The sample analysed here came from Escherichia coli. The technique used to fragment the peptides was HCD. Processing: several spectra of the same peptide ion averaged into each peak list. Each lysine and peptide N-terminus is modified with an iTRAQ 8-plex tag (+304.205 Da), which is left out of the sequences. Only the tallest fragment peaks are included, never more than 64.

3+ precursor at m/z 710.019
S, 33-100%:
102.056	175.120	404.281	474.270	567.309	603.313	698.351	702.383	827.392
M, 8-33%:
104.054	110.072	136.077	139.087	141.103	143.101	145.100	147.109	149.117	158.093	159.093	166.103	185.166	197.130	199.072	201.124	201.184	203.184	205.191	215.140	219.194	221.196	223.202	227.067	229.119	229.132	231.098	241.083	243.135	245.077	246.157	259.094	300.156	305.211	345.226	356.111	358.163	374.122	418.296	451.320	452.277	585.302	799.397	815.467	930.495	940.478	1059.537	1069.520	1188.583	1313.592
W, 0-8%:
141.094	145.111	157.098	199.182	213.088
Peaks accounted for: 175.120 [y1] | 246.157 [y2] | 345.226 [y3] | 474.270 [y4] | 603.313 [y5] | 702.383 [y6] | 815.467 [y7] | 930.495 [y8] | 1059.537 [y9] | 1188.583 [y10] | 567.309 [b2] | 698.351 [b3] | 827.392 [b4] | 940.478 [b5] | 1069.520 [b6] | 1313.592 [b8] | 158.093 [y1-NH3] | 229.132 [y2-NH3] | 585.302 [y5-H2O] | 799.397 [a4] | 201.124 [internal-DL-CO] | 215.140 [internal-EI-CO] | 227.067 [internal-ED-H2O] | 229.119 [internal-DL] | 231.098 [internal-EE-CO] | 241.083 [internal-EE-H2O] | 243.135 [internal-EI] | 245.077 [internal-ED] | 259.094 [internal-EE] | 300.156 [internal-EVA] | 356.111 [internal-EED-H2O] | 358.163 [internal-EDL] | 374.122 [internal-EED] | 102.056 [immonium E] | 104.054 [immonium M] | 305.211 [cleaved tag]
Candidate: FDMEIEEDLVEEVAR [near certain]
Modified residues: only the fixed ones; Monoisotopic mass: 2127.0349 Da; Cleavages seen: 13 of 14